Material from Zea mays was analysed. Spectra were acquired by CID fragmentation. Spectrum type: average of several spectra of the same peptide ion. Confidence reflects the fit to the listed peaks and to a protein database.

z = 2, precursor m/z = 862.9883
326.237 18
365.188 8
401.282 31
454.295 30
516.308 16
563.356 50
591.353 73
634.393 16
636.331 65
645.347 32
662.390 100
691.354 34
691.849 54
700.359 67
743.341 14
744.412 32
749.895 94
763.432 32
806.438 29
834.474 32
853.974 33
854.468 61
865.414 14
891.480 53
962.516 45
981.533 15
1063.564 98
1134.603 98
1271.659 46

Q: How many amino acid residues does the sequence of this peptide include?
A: Residues: 15.

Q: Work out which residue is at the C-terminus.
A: Arginine [R].

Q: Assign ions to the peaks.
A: 401.282 = y3, 516.308 = y4, 645.347 = y5, 744.412 = y6, 891.480 = y7, 962.516 = y8, 1063.564 = y9, 1134.603 = y10, 1271.659 = y11, 636.331 = y11++, 700.359 = y12++, 749.895 = y13++, 806.438 = y14++, 326.237 = b3, 454.295 = b4, 591.353 = b5, 662.390 = b6, 763.432 = b7, 834.474 = b8, 981.533 = b9, 691.354 = y12-H2O++, 691.849 = y12-NH3++, 563.356 = a5, 634.393 = a6, 853.974 = precursor-H2O++, 854.468 = precursor-NH3++, 365.188 = int VQH

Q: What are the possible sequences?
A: LLVQHATAFVEDLIR (prob. 0.99)

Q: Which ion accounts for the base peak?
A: Assignment for m/z 662.390: b6, i.e. the first 6 residues (LLVQHA), charge 1+.